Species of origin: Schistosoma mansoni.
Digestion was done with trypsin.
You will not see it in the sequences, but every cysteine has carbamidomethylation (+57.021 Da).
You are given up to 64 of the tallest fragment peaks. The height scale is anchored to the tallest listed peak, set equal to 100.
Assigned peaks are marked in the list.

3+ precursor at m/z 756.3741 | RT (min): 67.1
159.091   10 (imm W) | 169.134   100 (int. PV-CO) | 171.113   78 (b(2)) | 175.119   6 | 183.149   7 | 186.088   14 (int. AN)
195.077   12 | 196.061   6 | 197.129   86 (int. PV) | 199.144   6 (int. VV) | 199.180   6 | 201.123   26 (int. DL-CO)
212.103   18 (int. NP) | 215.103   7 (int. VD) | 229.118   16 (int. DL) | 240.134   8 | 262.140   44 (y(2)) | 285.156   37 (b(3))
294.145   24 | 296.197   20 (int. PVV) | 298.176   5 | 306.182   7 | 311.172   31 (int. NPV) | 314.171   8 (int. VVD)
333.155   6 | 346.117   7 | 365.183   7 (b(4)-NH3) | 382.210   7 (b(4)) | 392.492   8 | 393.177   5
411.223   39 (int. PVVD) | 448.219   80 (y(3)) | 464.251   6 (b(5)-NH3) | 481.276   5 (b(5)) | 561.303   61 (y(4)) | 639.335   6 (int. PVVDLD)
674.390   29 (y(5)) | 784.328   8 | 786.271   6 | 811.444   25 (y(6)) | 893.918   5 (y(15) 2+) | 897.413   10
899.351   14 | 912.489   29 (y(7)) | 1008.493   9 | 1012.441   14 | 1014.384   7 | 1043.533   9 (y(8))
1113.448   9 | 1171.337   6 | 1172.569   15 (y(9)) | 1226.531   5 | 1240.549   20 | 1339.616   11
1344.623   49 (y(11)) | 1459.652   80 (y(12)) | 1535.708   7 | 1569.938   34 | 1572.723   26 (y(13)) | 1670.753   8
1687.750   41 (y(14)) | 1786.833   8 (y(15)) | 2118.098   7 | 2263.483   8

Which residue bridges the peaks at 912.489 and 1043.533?
The step is 131.044; methionine (M) has residue mass 131.040 and matches it.

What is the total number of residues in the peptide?
Length: 20 residues.

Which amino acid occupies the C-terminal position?
Lysine, written K.

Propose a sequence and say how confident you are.
VANPVVDLDGDEMTHIIWDK, probability 0.99

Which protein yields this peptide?
Isocitrate dehydrogenase [NADP] (A0A3Q0KRX7), residues 30 to 49 (not unique: other genes encoding it, 2).